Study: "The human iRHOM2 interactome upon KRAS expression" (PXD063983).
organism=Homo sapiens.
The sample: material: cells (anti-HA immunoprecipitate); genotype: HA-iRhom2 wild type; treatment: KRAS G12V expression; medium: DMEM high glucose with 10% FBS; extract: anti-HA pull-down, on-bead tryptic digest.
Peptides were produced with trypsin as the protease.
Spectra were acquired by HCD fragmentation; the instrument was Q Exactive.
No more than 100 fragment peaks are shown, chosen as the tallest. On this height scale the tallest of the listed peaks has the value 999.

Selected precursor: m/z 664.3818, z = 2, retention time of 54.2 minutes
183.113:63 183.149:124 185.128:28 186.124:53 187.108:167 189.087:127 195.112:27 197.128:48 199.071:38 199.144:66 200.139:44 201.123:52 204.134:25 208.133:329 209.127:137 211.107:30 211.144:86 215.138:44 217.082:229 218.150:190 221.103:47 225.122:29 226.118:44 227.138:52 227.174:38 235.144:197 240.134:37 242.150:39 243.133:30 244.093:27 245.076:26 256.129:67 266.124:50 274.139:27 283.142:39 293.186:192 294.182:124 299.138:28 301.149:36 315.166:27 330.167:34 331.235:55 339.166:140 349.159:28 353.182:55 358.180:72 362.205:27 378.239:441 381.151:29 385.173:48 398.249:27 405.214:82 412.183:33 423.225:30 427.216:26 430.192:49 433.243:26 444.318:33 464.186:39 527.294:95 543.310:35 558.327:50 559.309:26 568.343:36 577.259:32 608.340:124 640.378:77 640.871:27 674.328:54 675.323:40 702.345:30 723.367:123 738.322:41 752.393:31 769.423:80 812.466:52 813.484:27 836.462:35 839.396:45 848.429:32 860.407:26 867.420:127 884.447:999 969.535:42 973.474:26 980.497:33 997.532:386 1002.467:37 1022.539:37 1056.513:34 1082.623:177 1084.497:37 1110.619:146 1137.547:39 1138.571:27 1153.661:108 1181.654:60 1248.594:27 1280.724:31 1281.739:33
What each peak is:
ion	m/z
y2	218.150
y3	331.235
y4	444.318
b3	398.249
b4	527.294
b5	640.378
b6	769.423
b7	884.447
b8	997.532
b9	1110.619
b10	1181.654
y2-18	200.139
y2-17	201.123
b6-17	752.393
b7-17	867.420
b8-17	980.497
a8	969.535
a9	1082.623
a10	1153.661
Plausible peptides: {"RIQELEDLLAK": "99%"}
Modified residues: none; Elemental formula: C58H102N16O19; Theoretical neutral mass: 1326.7507 Da; Error: -1.3 ppm; Intensity explained: 35%; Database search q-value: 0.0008; Protein's organism: Homo sapiens; Peptide ends: one end was not made by the enzyme; Residues whose order the peaks leave open: R1-Q3